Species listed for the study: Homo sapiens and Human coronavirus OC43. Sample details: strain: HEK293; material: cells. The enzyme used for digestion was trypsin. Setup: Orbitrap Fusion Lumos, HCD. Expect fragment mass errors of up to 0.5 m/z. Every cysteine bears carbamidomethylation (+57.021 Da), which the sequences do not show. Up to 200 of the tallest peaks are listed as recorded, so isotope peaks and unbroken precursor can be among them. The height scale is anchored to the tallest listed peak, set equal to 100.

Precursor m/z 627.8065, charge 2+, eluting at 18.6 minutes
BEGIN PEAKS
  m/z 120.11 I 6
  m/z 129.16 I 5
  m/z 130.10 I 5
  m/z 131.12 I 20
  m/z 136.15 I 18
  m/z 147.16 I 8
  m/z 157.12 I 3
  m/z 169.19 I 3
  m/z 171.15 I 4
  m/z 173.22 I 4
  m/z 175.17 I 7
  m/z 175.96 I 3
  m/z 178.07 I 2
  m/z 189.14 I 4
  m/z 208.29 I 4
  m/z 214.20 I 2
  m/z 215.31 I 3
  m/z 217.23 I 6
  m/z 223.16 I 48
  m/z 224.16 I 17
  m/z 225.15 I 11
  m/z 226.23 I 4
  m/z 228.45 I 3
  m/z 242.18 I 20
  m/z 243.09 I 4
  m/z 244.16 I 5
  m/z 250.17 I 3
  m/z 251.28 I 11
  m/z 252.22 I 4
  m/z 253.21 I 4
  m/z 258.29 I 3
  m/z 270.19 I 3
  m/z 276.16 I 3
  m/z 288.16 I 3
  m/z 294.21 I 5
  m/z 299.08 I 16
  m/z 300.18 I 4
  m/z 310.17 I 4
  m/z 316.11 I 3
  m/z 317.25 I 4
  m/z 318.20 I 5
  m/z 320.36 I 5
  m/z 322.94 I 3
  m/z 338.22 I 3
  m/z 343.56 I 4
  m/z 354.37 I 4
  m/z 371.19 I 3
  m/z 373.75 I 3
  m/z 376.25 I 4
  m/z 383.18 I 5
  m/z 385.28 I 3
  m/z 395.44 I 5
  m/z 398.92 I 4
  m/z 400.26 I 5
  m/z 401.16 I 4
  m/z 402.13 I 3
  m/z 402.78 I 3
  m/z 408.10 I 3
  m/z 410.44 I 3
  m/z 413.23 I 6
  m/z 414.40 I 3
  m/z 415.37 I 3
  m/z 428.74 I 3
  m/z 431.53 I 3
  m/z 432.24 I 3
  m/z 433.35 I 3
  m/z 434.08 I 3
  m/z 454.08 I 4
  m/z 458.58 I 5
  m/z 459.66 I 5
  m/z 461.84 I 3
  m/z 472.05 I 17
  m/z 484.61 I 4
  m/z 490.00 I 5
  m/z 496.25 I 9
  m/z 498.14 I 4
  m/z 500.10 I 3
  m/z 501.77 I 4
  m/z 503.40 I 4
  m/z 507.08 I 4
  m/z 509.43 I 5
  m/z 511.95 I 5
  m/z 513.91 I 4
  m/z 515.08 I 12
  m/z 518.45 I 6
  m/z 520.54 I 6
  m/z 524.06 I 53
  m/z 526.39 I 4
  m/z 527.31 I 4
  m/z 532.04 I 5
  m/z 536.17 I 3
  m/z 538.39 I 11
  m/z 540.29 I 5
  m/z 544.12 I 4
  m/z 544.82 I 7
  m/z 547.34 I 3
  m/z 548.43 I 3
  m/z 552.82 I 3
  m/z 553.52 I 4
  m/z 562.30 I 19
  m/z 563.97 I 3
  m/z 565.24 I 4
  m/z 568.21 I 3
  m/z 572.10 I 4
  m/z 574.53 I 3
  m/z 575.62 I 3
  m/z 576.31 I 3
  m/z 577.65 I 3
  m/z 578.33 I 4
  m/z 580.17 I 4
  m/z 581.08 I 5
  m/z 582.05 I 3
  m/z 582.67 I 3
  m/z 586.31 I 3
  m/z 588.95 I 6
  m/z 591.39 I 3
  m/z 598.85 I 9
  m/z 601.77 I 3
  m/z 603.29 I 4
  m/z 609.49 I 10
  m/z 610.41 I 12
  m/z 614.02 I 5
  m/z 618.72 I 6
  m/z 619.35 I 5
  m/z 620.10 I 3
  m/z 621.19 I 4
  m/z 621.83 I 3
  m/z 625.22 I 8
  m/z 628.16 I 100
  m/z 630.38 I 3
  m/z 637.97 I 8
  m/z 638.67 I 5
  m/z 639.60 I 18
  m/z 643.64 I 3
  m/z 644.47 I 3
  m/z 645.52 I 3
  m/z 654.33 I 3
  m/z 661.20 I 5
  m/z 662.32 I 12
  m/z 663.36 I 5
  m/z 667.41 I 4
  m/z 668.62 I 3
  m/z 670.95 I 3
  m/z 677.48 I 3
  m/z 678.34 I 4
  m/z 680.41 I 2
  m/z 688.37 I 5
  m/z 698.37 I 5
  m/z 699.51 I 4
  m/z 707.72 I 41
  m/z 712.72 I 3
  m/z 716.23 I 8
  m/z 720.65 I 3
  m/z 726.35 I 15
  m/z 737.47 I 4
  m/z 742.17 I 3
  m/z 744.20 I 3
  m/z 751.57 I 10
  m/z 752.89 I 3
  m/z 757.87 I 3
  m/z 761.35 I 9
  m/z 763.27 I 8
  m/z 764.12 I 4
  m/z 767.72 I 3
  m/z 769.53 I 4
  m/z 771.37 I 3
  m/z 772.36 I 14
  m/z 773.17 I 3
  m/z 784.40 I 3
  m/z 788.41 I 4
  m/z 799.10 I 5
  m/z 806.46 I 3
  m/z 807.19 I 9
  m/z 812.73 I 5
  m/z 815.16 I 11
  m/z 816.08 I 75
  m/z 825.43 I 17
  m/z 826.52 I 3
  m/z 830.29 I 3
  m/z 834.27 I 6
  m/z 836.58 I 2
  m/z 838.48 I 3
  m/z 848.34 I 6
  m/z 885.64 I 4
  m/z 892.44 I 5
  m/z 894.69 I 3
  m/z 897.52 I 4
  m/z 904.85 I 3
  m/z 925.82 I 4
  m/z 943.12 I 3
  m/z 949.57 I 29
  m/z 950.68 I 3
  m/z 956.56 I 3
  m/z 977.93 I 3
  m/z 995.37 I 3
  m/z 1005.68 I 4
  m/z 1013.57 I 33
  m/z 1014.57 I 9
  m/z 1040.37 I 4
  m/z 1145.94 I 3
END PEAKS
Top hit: LQGMVTETTM[+15.9949]K, 99%
Modifications: oxidation on M10
Molecular formula: C51H91N13O19S2
Intensity explained: 13%
Backbone bonds with an ion: 8 of 10
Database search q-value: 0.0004
Source protein: Kinesin-like protein KIF23 (KIF23, Q02241)
Location: 614-624
Fragment ions: 147.16 y1, 214.20 a2, 242.18 b2, 294.21 y2, 299.08 b3, 413.23 b4-NH3, 496.25 y4, 562.30 y10-H2O^2, 625.22 y5, 630.38 b6, 726.35 y6, 825.43 y7, 826.52 y7+i, 1013.57 y9, 1014.57 y9+i